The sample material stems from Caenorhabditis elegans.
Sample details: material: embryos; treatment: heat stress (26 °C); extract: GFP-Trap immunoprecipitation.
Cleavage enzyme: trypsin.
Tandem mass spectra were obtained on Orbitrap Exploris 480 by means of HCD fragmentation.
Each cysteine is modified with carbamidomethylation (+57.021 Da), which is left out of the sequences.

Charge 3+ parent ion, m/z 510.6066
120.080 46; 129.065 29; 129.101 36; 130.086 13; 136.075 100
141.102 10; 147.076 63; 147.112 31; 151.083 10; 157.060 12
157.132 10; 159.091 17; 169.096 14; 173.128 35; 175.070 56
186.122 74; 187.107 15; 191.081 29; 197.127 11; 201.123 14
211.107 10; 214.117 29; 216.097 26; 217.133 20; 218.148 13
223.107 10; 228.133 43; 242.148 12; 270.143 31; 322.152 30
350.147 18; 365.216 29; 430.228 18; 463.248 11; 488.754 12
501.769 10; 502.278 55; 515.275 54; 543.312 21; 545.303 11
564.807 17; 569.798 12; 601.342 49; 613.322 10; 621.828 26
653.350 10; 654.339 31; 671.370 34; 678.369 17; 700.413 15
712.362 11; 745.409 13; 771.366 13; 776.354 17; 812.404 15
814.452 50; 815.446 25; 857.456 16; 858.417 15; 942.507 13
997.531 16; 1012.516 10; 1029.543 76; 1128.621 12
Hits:
1) SSLNVSQNVVHFAK (confidence 99%)
Formula: C67H108N20O21 | Protein: Exocyst component Exo84 C-terminal domain-containing protein (exoc-8, Q95Q35) | Residues: 571-584 | Protein's organism: Caenorhabditis elegans | Order not fixed by the main ion series: none
Peak assignments:
mz,ion
120.08,F immonium
129.10,y1-H2O
130.09,y1-NH3
147.08,a2
147.11,y1
157.06,b2-H2O
169.10,VS-H2O internal
175.07,b2
186.12,NV-CO internal
187.11,VS internal
201.12,y2-NH3
214.12,NV internal
216.10,SQ internal
218.15,y2
228.13,LN internal
270.14,b3-H2O
365.22,y3
463.25,y8-NH3(2+)
502.28,y4
515.28,y9(2+)
564.81,y10(2+)
601.34,y5
613.32,y11-NH3(2+)
621.83,y11(2+)
678.37,y12(2+)
700.41,y6
814.45,y7
942.51,y8
1012.52,y9-NH3
1029.54,y9
1128.62,y10